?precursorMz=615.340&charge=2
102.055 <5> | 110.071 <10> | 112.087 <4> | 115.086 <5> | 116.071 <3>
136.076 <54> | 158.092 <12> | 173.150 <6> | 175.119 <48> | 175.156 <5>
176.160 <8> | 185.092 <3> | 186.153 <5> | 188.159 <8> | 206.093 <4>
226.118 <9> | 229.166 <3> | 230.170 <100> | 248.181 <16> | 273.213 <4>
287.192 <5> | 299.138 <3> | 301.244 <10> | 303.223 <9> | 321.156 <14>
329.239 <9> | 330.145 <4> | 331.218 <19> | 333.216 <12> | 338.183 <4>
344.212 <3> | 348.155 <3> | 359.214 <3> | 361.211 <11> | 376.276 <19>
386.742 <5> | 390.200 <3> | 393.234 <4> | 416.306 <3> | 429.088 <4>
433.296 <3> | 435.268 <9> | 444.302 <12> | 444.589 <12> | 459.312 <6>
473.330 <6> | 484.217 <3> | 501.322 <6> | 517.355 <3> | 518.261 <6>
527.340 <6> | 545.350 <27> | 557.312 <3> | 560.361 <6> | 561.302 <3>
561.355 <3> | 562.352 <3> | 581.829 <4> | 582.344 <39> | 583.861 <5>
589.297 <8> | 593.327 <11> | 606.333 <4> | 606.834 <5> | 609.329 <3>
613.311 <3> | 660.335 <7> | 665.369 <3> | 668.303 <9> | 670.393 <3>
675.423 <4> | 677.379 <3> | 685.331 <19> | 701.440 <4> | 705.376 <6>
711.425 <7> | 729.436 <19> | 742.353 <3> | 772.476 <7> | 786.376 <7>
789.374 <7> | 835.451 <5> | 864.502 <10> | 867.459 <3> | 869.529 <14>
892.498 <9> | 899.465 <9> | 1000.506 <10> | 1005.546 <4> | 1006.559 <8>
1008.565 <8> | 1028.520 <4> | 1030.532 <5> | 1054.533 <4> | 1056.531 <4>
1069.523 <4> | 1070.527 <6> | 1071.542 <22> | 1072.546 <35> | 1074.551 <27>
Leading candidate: [+229.1629]-TLTPSYYR (high)
Mods: a TMT 6/10/11-plex tag on the N-terminus
Theoretical neutral mass: 1228.6655 Da
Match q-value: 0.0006
Observed mass: 1228.665 Da
Order not shown by the fragments: P4-S5
Fragment matches: 112.087 imm R-NH3, 136.076 imm Y, 158.092 y1-NH3, 175.119 y1, 230.170 tag ion, 303.223 a1, 321.156 y2-NH3, 330.145 PSY-H2O internal, 331.218 b1, 338.183 y2, 348.155 PSY internal, 416.306 a2, 444.302 b2, 484.217 y3-NH3, 517.355 a3, 527.340 b3-H2O, 545.350 b3, 606.333 precursor-H2O(2+), 606.834 precursor-H2O(2+) M+1, 668.303 y5-NH3, 685.331 y5, 701.440 a5, 711.425 b5-H2O, 729.436 b5, 786.376 y6, 864.502 a6, 892.498 b6, 899.465 y7

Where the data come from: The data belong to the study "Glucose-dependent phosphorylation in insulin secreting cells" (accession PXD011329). Sampled organism(s): Rattus norvegicus. Experimental condition: strain: INS-1E; material: cell lysate; medium: Krebs-Ringer bicarbonate HEPES buffer; multiplexed conditions: high glucose 16.7 mM and low glucose 2.5 mM at 5, 30 and 60 min. Cleavage enzyme: trypsin. The peptides were measured on LTQ Orbitrap Elite.